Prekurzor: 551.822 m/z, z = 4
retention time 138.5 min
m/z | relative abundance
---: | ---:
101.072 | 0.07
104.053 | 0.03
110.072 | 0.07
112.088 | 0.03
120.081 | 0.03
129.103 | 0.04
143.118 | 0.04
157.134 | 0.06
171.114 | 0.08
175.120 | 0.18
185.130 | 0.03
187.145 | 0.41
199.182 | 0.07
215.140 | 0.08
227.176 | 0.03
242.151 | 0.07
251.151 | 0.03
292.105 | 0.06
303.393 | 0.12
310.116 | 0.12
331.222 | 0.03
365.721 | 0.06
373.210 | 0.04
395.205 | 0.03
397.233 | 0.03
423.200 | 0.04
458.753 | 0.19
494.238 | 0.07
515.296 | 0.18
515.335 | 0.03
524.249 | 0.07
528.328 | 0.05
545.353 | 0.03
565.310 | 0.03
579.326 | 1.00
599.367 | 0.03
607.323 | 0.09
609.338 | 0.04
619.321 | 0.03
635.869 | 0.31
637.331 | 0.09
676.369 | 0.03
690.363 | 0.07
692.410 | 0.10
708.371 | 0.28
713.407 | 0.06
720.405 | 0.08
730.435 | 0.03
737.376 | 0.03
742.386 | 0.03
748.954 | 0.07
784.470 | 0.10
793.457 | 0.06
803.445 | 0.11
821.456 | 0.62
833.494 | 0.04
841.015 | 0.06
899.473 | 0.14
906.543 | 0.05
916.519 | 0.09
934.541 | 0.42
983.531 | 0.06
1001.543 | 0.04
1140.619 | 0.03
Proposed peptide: TLGDHLALLIGAIGENATIRR (prob. 99%)
PTMs: none; Elemental formula: C96H166N30O29; Intensity explained: 84%; Bonds covered: 13 of 20; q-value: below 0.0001; Protein: Elongation factor Ts, mitochondrial (mEFTs, Q9VJC7); Residues whose order the peaks leave open: T1-L2, G3-H5, G11-A12, G14-E15, N16-A17, T18-I19
Annotation: y11^2 (579.326) | b8 (821.456) | b9 (934.541) | a2 (187.145) | y12^2 (635.869) | b7 (708.371) | y8^2 (458.753) | y9^2 (515.296) | y1 (175.120) | y8-NH3 (899.473) | int(GDH) (310.116) | b8-H2O (803.445) | y15^2 (784.470) | y13^2 (692.410) | b6 (637.331) | int(LG) (171.114) | b2 (215.140) | b7-H2O (690.363) | immonium H (110.072) | y14^2 (748.954) | int(IGA) (242.151) | b5 (524.249) | int(LL-CO) (199.182) | a8 (793.457) | y6-NH3 (713.407) | y6^2 (365.721) | int(LA-CO) (157.134) | y16^2 (841.015) | a9 (906.543) | y4-NH3 (528.328) | a6 (609.338) | int(LG-CO) (143.118) | int(LGDH) (423.200) | y2 (331.222) | int(LA) (185.130) | b6-H2O (619.321) | y4 (545.353) | int(LL) (227.176) | y5-NH3 (599.367) | immonium R-NH3 (112.088) | y6 (730.435) | int(HL) (251.151) | y11-NH3 (1140.619)

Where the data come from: Species: Drosophila melanogaster. Cleaved with trypsin. Fragmentation technique: HCD.